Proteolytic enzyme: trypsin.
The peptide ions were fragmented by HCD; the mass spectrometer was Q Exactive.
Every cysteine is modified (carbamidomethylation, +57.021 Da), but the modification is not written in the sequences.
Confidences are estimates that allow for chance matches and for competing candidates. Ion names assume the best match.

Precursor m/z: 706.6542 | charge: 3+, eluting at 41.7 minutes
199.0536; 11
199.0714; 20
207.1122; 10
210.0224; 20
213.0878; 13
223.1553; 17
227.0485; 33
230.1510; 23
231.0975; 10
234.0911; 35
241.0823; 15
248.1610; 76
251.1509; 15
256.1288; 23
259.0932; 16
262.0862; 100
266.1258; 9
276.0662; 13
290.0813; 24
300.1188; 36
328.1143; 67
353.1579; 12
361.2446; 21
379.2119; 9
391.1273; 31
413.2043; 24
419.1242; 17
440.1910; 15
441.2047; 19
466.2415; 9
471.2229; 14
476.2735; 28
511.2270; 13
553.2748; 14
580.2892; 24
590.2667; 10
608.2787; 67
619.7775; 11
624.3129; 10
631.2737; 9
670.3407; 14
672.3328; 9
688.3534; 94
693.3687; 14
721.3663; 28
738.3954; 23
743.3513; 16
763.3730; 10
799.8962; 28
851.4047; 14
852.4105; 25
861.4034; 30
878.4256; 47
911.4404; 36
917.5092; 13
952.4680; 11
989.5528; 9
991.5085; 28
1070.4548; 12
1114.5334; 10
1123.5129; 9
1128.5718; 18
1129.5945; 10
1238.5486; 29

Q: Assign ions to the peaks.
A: 248.1610 y2 +TK, 361.2446 y3 +I, 476.2735 y4 +D, 688.3534 y6 +PD, 878.4256 y7 +W(+3.99), 991.5085 y8 +I, 1128.5718 y9 +H, 672.3328 y12 2+ +SGA, 799.8962 y15 2+ +PAS, 262.0862 b2 +TC, 391.1273 b3 +E, 230.1510 y2-H2O, 670.3407 y6-H2O, 861.4034 y7-NH3, 234.0911 a2, 256.1288 PAS internal, 266.1258 GAH internal, 328.1143 PDD internal, 353.1579 SGAH internal, 379.2119 GAHI internal, 419.1242 CEE internal, 471.2229 PASSGA internal

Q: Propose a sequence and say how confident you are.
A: TCEEPASSGAHIW(+3.99)PDDITK
Confidence: 90%
Other contenders: none

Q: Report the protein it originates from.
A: Inactive rhomboid protein 2 (RHBDF2, Q6PJF5), residues 555 to 573.